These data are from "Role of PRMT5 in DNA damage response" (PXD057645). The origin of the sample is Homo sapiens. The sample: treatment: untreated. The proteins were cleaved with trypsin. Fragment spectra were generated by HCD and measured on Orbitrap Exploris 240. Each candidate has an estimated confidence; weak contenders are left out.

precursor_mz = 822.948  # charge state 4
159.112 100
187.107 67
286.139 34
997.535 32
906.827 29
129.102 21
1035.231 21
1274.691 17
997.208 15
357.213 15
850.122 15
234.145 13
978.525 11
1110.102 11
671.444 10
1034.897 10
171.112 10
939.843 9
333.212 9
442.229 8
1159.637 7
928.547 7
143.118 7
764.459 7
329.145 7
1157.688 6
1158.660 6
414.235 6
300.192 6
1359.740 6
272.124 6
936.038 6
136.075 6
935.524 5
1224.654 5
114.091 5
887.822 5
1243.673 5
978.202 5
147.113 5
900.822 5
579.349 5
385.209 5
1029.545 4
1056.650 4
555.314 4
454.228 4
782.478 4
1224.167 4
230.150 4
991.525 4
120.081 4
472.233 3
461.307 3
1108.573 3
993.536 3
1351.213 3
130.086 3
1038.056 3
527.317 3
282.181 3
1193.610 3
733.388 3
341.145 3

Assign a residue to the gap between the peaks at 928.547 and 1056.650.
A residue mass of 128.095, that of lysine (K), matches the observed gap of 128.103.

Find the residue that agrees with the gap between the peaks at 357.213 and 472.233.
The two peaks differ by 115.020; this matches aspartate (D), residue mass 115.027.

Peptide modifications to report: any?
No modifications to list.

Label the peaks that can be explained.
147.113	y1 +K
234.145	y2 +S
333.212	y3 +V
461.307	y4 +K
671.444	y6 +PL
928.547	y8 +EQ
1056.650	y9 +K
1157.688	y10 +T
579.349	y10²⁺
764.459	y14²⁺
1110.102	y20²⁺
1159.637	y21²⁺ +V
1224.167	y22²⁺ +E
1274.691	y23²⁺ +T
850.122	y23³⁺
887.822	y24³⁺ +I
1359.740	y25²⁺ +G
906.827	y25³⁺
939.843	y26³⁺ +V
978.202	y27³⁺ +D
997.208	y28³⁺ +G
1034.897	y29³⁺ +L
187.107	b2 +SV
300.192	b3 +L
357.213	b4 +G
472.233	b5 +D
129.102	y1-H2O
130.086	y1-NH3
782.478	y7-NH3
1351.213	y25-NH3²⁺
282.181	b3-H2O
454.228	b5-H2O
1108.573	b22-NH3²⁺
159.112	a2
143.118	internal LG-CO
171.112	internal LG
230.150	internal TK
272.124	internal GDV
286.139	internal LGD
329.145	internal GDVG
385.209	internal VLGD
120.081	imm. F
997.535	y28³⁺+i
1035.231	y29³⁺+i

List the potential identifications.
- SVLGDVGITEVFSDRADLSGITKEQPLKVSK (near certain)